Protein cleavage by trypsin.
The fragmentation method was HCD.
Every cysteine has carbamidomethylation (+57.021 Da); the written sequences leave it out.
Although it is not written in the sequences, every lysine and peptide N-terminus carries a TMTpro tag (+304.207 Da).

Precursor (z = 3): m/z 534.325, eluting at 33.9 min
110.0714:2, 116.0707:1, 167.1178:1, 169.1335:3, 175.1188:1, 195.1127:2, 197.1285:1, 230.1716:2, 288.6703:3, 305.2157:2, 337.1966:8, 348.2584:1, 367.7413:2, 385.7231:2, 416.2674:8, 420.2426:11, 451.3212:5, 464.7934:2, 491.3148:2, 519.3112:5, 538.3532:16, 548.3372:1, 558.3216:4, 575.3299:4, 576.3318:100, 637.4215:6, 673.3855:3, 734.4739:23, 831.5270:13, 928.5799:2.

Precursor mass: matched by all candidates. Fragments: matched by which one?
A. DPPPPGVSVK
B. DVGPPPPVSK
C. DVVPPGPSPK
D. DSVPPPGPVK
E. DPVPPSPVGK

B, DVGPPPPVSK. Matches among the b and y ions: 3 for A, 13 for B, 3 for C, 2 for D and 2 for E.

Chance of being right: 99%
Labelled peaks: y_1 = 451.3212, y_2 = 538.3532, y_3 = 637.4215, y_4 = 734.4739, y_4²⁺ = 367.7413, y_5 = 831.5270, y_5²⁺ = 416.2674, y_6 = 928.5799, y_6²⁺ = 464.7934, b_1 = 420.2426, b_2 = 519.3112, b_3 = 576.3318, b_4 = 673.3855, b_3-H2O = 558.3216, a_2 = 491.3148, a_3 = 548.3372, int PP-CO = 167.1178, int PV-CO = 169.1335, int PP = 195.1127, int PV = 197.1285, intact tag = 305.2157